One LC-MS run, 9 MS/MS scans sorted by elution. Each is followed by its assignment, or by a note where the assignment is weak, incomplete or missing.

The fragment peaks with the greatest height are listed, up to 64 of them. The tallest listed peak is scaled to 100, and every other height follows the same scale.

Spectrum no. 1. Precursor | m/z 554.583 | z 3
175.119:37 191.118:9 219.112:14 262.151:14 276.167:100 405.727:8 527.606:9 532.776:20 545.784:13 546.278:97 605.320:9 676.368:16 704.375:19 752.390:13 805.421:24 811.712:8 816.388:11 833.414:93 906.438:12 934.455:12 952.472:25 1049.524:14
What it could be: unknown
Neutral mass: 1660.727 Da

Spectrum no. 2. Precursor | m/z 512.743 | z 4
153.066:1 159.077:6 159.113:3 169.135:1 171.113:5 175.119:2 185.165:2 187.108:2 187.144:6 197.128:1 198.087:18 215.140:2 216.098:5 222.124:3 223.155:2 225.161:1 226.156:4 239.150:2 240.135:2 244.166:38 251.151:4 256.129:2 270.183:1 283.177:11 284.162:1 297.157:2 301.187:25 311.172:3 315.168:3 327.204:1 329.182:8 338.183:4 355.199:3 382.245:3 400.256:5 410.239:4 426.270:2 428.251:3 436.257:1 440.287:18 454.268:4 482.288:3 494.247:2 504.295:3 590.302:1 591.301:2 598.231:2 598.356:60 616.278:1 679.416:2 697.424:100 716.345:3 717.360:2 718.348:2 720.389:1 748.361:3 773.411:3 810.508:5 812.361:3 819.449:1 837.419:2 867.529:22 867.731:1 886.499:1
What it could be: not identified
Neutral mass: 2046.943 Da
A peptide near this m/z would explain some peaks: GTGIVSAPVPK, 2+, precursor 513.30. Ions: b2+ = 159.08; b3+ = 216.10; y2+ = 244.17; b4+ = 329.18; b5+ = 428.25; y4+ = 440.29; y6+ = 598.36; y7+ = 697.42; y8+ = 810.51; y9+ = 867.53

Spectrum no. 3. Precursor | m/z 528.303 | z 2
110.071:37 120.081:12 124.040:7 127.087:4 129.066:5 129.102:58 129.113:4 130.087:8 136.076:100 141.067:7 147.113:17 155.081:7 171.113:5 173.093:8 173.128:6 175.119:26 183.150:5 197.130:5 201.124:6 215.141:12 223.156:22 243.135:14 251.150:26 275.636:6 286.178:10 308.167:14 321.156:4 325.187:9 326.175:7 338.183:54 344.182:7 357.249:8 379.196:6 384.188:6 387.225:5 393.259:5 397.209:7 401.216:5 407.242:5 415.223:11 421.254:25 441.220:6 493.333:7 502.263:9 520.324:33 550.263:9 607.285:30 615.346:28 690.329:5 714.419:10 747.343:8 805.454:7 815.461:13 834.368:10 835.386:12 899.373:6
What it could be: unidentified
Neutral mass: 1054.591 Da

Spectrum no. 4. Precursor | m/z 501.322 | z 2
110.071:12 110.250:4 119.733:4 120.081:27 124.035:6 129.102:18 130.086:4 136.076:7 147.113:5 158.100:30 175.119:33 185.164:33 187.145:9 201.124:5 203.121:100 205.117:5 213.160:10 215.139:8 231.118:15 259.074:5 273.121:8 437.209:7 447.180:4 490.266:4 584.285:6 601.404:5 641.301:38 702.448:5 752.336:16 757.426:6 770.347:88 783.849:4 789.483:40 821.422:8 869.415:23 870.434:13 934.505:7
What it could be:
1. LVSTSIIIR: 85%
Molecular formula: C45H84N12O13; From protein: Intermembrane lipid transfer protein VPS13C (Vps13c, Q8BX70); Neutral mass: 1000.629 Da; Order not shown by the fragments: L1-V2, S5-I8
Matched peaks: y7+ = 789.48; y1+ = 175.12; a2+ = 185.16; b2+ = 213.16; y6+ = 702.45; y5+ = 601.40
Apparently also in the isolation window: MVEGFFDR, 2+, precursor 500.73. Ions: b2+ = 231.12; y4+ = 584.29; y5+ = 641.30; y6+ = 770.35; y7+ = 869.42

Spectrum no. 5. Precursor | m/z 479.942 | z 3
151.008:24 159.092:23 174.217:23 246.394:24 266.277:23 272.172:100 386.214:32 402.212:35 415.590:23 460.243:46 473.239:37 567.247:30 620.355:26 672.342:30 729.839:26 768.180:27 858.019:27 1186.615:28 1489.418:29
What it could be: unassigned
Neutral mass: 1436.804 Da

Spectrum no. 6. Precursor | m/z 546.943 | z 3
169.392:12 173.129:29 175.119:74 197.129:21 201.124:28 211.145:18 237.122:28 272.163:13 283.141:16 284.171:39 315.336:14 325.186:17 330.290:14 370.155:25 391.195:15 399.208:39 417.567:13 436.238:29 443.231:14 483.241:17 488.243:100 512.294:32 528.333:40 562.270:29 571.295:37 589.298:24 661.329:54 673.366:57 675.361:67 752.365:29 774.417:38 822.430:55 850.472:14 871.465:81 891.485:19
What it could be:
1. MTHLPELDTLPSER: 75%
Neutral mass: 1637.807 Da
Matched peaks: y4+ = 488.24; y1+ = 175.12; b7+ = 822.43; b3+ = 370.16; b4+ = 483.24; y3+ = 391.20

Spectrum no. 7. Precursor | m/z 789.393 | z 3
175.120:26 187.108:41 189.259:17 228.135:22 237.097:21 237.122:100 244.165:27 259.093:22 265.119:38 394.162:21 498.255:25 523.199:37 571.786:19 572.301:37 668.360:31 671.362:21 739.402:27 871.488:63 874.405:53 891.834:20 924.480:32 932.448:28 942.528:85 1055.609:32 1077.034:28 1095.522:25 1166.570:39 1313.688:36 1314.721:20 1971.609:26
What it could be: not identified
Neutral mass: 2365.157 Da

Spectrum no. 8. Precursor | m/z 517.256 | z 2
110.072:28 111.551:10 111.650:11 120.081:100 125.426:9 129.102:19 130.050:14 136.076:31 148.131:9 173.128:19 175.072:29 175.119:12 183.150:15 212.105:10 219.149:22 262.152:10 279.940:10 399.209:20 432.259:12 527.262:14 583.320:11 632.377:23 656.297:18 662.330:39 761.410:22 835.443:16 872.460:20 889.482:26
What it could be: not identified
Neutral mass: 1032.497 Da

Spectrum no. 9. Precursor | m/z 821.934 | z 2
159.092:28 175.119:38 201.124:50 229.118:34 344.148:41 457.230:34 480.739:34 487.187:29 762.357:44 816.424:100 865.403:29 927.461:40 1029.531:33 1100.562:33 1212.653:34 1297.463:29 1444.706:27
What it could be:
1. DLDLLASVPSPSSVSR: 80%
Neutral mass: 1641.853 Da
Matched peaks: y8+ = 816.42; a2+ = 201.12; b3+ = 344.15; y1+ = 175.12; b2+ = 229.12; b4+ = 457.23

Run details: Material from Mus musculus was analysed. Protease used: trypsin. MS instrument: Orbitrap Exploris 480 | fragmentation: HCD.